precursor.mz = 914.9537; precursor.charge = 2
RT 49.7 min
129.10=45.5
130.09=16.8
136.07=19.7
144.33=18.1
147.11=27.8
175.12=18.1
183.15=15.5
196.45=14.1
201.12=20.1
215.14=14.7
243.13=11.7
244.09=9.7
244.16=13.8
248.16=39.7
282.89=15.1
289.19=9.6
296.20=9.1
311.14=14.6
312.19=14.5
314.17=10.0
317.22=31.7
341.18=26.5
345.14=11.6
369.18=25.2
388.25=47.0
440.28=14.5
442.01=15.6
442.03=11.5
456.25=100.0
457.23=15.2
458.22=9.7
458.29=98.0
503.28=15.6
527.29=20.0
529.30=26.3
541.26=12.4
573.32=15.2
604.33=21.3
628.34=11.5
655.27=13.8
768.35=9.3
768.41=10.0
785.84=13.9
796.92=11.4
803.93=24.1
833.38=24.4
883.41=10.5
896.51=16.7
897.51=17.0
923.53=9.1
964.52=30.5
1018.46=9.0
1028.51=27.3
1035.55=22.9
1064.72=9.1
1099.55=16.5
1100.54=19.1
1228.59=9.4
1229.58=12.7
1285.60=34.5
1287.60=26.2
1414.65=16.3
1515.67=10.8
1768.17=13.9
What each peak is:
175.12 → y1+
201.12 → b2+
296.20 → b3-H2O+
456.25 → y4+
527.29 → y5+
628.34 → y6+
1028.51 → y10+
1099.55 → y11+
1100.54 → y11+ iso1
1228.59 → y12+
1229.58 → y12+ iso1
1285.60 → y13+
1414.65 → y14+
Suggested sequence: LSLTEGEANGTQTAPPSR
P(correct): 99%
Mods: none
Precursor error: -1.9 ppm
Intensity explained: 24%
Species: Sparus aurata

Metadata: Source species: Sparus aurata. Experimental condition: material: skin mucus; treatment: hypoxia. enzyme=trypsin. Run on Q Exactive.